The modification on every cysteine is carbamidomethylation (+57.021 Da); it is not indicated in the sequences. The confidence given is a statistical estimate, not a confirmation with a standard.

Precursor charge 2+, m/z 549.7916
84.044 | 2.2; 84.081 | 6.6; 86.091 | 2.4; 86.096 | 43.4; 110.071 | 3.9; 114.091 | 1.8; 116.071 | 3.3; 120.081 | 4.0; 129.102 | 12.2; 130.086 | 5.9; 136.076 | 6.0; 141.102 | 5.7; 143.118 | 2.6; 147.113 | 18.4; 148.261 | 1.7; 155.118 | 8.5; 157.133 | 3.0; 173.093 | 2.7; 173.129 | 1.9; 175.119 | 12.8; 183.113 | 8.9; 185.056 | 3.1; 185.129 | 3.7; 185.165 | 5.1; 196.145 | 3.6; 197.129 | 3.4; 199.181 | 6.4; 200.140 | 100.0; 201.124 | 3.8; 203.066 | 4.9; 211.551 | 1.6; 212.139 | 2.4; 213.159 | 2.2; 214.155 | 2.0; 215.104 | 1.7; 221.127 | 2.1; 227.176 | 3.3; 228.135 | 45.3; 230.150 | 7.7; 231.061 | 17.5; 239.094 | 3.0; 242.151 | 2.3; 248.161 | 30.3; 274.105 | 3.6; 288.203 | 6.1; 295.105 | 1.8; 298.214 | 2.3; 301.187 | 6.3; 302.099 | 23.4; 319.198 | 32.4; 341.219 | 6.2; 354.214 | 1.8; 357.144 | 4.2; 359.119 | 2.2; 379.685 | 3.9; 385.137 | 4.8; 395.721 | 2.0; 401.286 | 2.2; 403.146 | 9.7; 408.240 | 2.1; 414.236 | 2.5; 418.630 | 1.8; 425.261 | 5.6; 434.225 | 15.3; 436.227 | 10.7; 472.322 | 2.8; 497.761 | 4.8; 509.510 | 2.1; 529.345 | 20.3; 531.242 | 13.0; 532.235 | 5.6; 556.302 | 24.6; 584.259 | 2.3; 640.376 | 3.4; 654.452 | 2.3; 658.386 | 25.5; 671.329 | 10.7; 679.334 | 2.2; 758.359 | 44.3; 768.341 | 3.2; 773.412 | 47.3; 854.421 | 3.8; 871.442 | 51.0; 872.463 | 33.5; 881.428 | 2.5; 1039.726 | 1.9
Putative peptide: NILSDMHLR
Assignment confidence: 99%
Lower-ranked matches: n/a
PTMs: none | Chemical formula: C46H79N15O14S | Calculated mass: 1097.5652 Da | Precursor error: +3.2 ppm | Share of listed intensity explained: 47% | Backbone bonds with an ion: 7 of 8 | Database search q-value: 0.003 | Protein match: RNA-binding protein FXR1 (FXR1, P51114) | Taxon: Homo sapiens | Observed mass: 1097.569 Da
Peak annotations: 200.140 = a2, 871.442 = y7, 228.135 = b2, 758.359 = y6, 86.096 = imm. L/I, 556.302 = y4, 175.119 = y1, 671.329 = y5, 436.227 = y7++, 183.113 = internal LS-H2O, 199.181 = internal IL-CO, 341.219 = b3, 288.203 = y2, 425.261 = y3, 203.066 = internal SD, 379.685 = y6++, 110.071 = imm. H, 201.124 = internal LS, 854.421 = y7-NH3, 227.176 = internal IL, 185.056 = internal SD-H2O, 408.240 = y3-NH3, 173.129 = internal LS-CO

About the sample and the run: Material from Homo sapiens was analysed. Experimental condition: strain: HCCLM3; material: cells; treatment: ionizing irradiation; extract: CRTC2 pull-down, tryptic digest. Enzymatic digestion was performed using trypsin. Which instrument and fragmentation? Orbitrap Eclipse and HCD.